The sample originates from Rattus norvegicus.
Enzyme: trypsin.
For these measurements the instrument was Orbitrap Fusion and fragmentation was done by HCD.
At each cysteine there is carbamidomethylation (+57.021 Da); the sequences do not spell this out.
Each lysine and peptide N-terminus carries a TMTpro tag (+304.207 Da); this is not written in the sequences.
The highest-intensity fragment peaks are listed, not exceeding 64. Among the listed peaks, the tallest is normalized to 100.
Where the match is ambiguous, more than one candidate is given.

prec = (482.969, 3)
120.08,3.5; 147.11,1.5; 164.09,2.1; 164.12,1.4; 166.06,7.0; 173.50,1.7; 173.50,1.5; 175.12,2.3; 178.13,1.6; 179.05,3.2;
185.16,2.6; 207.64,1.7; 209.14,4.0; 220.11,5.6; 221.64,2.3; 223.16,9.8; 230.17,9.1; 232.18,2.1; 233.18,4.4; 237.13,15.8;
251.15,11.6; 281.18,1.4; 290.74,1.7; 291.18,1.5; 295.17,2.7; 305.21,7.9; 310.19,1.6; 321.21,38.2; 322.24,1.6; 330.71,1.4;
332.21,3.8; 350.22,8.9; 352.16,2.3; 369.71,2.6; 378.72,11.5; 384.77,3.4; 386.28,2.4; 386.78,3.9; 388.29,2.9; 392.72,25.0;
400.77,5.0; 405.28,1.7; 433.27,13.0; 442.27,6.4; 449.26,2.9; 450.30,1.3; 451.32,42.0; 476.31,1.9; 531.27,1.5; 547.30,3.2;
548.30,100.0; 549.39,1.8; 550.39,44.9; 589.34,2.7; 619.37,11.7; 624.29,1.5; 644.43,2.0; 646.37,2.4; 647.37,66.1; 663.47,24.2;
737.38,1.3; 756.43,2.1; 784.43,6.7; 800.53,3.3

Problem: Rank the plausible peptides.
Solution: QDVHLVK 0.99

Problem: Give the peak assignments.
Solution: 209.14 int VH-CO, 223.16 int HL-CO, 237.13 int VH, 251.15 int HL, 305.21 whole tag, 350.22 int VHL, 352.16 int DVH, 392.72 b4^2, 400.77 y4^2, 405.28 a1, 433.27 b1, 449.26 b5^2, 450.30 y5^2, 451.32 y1, 531.27 b2-NH3, 548.30 b2, 550.39 y2, 619.37 a3, 647.37 b3, 663.47 y3, 756.43 a4, 784.43 b4, 800.53 y4

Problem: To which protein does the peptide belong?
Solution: Ribosomal protein S6 kinase (Rps6ka2, A0A8I6AWJ2), residues 715 to 721.

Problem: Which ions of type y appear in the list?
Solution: y1, y2, y3, y4 and y5.

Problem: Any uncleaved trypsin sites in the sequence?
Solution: No.

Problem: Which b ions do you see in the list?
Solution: b1, b2, b3, b4 and b5.